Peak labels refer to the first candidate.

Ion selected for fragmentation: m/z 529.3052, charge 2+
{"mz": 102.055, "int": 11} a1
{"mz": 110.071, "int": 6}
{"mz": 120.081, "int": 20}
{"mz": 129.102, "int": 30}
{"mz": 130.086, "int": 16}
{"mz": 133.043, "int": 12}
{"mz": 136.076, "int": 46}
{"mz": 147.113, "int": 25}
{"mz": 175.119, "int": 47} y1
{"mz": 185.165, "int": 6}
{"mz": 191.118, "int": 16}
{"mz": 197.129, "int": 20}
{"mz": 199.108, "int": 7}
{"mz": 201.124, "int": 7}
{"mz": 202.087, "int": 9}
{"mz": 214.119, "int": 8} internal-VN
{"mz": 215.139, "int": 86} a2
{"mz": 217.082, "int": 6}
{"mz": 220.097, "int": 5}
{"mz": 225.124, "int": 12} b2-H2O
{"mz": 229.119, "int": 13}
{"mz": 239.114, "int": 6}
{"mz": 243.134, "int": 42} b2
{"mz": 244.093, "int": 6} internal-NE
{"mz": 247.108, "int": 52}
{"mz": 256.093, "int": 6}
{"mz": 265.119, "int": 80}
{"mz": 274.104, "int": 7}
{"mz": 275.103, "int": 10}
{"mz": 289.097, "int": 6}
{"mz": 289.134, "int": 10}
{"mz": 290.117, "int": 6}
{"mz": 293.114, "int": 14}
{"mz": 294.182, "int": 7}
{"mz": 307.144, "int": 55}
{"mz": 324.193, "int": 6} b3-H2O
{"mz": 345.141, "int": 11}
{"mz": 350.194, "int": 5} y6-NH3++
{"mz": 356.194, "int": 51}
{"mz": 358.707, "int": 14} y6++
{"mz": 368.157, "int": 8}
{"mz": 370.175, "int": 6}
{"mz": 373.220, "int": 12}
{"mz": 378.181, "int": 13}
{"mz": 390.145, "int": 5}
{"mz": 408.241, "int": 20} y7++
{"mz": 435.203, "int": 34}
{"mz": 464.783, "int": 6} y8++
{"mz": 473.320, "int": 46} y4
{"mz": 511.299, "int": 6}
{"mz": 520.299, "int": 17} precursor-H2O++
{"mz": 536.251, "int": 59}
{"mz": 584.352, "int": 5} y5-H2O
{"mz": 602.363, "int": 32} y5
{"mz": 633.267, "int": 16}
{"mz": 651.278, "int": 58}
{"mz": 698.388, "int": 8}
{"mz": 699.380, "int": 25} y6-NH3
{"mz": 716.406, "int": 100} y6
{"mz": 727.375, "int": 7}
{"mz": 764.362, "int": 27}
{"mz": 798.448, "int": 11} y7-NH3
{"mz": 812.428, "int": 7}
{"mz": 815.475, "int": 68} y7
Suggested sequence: ELVNEGLKR (almost certain)
Modified residues: none | Formula: C45H80N14O15 | Organism: Fusobacterium nucleatum | Neutral mass: 1056.596 Da
Apparently also in the isolation window: EYLDTGAC(+57.02)K/2 at m/z 528.74, with y1 147.11, b2 293.11, y2 307.14, y3 378.18, y4 435.20, y5 536.25, y6 651.28, y7 764.36

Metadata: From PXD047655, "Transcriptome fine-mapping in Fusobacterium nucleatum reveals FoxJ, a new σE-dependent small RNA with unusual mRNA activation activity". The origin of the sample is Fusobacterium nucleatum subsp. nucleatum ATCC 23726. Recorded for this sample: strain: ATCC 23726; material: cells; genome: NZ_CP028109.1. Digestion of the proteins employed trypsin. Tandem mass spectra were obtained on Orbitrap Fusion by means of HCD fragmentation.